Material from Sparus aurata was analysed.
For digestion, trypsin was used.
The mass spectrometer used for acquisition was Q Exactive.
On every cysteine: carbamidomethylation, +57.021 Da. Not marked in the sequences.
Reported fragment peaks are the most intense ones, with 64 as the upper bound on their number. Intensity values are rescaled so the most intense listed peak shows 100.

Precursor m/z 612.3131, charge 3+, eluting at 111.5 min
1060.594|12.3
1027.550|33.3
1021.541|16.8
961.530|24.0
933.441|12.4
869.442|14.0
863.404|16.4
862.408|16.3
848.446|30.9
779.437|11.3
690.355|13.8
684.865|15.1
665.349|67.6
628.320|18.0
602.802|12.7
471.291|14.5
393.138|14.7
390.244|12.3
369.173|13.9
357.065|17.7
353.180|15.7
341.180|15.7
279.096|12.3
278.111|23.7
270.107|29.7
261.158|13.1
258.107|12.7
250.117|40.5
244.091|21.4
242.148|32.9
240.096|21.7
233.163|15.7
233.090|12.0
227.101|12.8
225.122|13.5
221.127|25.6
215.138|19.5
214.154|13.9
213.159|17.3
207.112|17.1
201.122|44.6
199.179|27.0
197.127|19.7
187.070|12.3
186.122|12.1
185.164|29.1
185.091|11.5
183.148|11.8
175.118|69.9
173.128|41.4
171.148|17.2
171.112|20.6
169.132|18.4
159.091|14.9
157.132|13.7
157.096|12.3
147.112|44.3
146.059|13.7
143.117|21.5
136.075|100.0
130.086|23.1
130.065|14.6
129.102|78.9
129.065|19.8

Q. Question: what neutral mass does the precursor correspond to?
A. 1833.917 Da, where the mass equals 3 times (m/z − 1.00728).

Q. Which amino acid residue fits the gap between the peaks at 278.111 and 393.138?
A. The residue matching the gap of 115.027 is aspartate (D), residue mass 115.027.

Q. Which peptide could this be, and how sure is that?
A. NYDLPGDVLSEELSKR [0.99]

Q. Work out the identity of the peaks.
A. 175.118 = y_1, 390.244 = y_3, 848.446 = y_7, 961.530 = y_8, 1060.594 = y_9, 665.349 = y_12²⁺, 278.111 = b_2, 393.138 = b_3, 250.117 = a_2, 270.107 = internal PGD, 369.173 = internal PGDV, 136.075 = imm. Y

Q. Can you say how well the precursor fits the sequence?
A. The error is +3.6 ppm relative to the theoretical m/z of 612.3109.

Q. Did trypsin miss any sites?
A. The chain stayed uncut after K15, which makes 1.

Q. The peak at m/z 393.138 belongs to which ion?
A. At m/z 393.138 the ion is b_3, which denotes the first 3 residues (NYD), charge 1+.

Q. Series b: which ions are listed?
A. b2 and b3.